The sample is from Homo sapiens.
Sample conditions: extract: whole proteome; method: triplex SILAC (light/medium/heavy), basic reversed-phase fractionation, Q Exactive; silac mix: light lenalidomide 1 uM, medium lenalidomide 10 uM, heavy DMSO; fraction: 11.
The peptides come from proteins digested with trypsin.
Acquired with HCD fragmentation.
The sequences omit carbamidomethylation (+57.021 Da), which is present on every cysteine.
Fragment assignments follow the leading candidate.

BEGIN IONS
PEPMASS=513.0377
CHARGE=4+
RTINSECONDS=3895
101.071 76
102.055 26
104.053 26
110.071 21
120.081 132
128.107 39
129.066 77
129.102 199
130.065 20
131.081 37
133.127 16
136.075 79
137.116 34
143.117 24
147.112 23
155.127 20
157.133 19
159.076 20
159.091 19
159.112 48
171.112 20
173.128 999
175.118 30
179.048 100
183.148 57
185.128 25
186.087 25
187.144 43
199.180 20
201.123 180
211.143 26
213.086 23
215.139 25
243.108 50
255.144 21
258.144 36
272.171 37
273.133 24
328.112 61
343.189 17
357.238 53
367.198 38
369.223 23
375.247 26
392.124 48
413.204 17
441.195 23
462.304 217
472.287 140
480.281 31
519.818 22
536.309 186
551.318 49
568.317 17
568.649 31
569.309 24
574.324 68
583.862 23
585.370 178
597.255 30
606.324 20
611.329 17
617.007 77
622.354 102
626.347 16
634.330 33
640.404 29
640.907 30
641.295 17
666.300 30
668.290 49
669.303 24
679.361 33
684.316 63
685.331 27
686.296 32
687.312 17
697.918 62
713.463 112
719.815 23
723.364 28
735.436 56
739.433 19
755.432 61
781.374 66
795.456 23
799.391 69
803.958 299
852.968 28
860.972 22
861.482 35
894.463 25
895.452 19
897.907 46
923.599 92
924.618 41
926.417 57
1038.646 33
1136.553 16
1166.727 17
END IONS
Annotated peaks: y1 +R 175.118, y2 +P 272.171, y4 +SI 472.287, y5 +I 585.370, y6 +K 713.463, y6²⁺ 357.238, y8 +PI 923.599, y8²⁺ 462.304, y9²⁺ +D 519.818, y10 +K 1166.727, y10²⁺ 583.862, y11²⁺ +L 640.404, y12²⁺ +D 697.918, y13²⁺ +D 755.432, y14²⁺ +P 803.958, y14³⁺ 536.309, y15²⁺ +N 860.972, y15³⁺ 574.324, y17³⁺ +GA 617.007, b2 +SL 201.123, b3 +G 258.144, y2-NH3 255.144, a2 173.128, internal-GA-CO 101.071, internal-GA 129.066, internal-LG-CO 143.117, internal-LG 171.112, internal-PI-CO 183.148, internal-AN 186.087, internal-PI 211.143, internal-PD 213.086, internal-GAN 243.108, internal-PDD 328.112, internal-PDDL 441.195, internal-PDDLKD 684.316, y11²⁺ M+1 640.907
Suggested sequence: SLGANPDDLKDPIKISIPR
Confidence in the match: confident
Mods: none
Organism: Homo sapiens
Observed mass: 2048.122 Da